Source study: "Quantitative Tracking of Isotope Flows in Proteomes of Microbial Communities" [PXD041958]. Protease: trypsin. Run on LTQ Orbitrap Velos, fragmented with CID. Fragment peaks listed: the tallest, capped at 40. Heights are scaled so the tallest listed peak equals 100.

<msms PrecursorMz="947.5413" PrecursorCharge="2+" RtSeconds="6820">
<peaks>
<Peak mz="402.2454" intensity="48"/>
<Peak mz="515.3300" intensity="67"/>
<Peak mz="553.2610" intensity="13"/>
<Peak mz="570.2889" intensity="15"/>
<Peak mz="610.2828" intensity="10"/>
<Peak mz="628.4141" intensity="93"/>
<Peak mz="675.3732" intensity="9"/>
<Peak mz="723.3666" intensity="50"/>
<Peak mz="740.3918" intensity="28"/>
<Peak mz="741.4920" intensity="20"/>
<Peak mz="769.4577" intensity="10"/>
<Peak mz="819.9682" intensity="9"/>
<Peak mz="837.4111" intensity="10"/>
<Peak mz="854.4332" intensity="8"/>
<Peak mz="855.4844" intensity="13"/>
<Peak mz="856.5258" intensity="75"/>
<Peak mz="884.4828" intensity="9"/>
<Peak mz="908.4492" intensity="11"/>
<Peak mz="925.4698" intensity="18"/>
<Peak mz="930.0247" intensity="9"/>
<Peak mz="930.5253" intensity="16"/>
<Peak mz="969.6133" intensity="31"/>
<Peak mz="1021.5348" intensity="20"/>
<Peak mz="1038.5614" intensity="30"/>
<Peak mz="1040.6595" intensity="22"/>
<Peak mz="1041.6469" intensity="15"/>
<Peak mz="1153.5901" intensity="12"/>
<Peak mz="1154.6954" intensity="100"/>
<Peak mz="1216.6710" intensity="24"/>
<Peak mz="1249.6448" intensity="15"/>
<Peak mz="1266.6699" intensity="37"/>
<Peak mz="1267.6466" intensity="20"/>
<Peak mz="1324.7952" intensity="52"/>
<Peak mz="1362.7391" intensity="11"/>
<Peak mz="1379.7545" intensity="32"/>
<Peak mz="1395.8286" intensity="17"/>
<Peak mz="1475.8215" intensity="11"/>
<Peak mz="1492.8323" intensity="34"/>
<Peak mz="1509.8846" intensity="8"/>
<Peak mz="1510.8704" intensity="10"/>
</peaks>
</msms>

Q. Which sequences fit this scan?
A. ALAENAGINAIDILINLR
Probability correct: 99%
Runners-up: none in contention

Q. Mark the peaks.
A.
- y10, 1154.70
- y5, 628.41
- y7, 856.53
- y4, 515.33
- y12, 1324.80
- b8-NH3, 723.37
- y3, 402.25
- b13, 1266.67
- b15, 1492.83
- b14, 1379.75
- y8, 969.61
- b11, 1038.56
- b8, 740.39
- y9, 1040.66
- y6, 741.49
- b11-NH3, 1021.53
- b10, 925.47
- y13, 1395.83
- b13-NH3, 1249.64
- b6, 570.29
- b6-NH3, 553.26
- y16(2+), 855.48
- b12, 1153.59
- b10-NH3, 908.45
- b14-NH3, 1362.74
- b15-NH3, 1475.82
- b9-NH3, 837.41
- b7-NH3, 610.28
- y15(2+), 819.97
- b9, 854.43
- y14, 1509.88

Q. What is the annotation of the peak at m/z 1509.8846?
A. The ion observed at m/z 1509.8846 is y14. It represents the last 14 residues (NAGINAIDILINLR), charge 1+.

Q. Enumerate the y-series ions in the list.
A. y3, y4, y5, y6, y7, y8, y9, y10, y12, y13, y14, y15 and y16.

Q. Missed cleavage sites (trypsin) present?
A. It has none.

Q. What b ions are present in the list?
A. b6, b8, b9, b10, b11, b12, b13, b14 and b15.